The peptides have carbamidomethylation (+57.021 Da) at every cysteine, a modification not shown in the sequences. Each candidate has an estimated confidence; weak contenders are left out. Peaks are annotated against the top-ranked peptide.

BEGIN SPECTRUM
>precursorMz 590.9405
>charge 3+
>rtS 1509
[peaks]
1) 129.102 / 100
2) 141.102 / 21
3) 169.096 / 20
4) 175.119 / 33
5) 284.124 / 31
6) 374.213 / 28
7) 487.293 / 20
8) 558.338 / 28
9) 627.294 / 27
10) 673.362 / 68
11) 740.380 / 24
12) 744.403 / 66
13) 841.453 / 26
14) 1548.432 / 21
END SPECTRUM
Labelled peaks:
y1: 175.119
y3: 374.213
y4: 487.293
y5: 558.338
y6: 673.362
y7: 744.403
y8: 841.453
AP-CO internal: 141.102
AP internal: 169.096
PAD internal: 284.124
Best candidate: MDTDHTGTAPADALAQR [0.90]
PTMs: none
Precursor mass error: -0.3 ppm
Intensity explained: 66%
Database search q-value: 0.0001

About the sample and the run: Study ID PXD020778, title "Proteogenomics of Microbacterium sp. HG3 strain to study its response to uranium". The analysed material came from Microbacterium sp. The sample: strain: HG3. The proteins had been digested by trypsin. Instrument of acquisition: Q Exactive HF.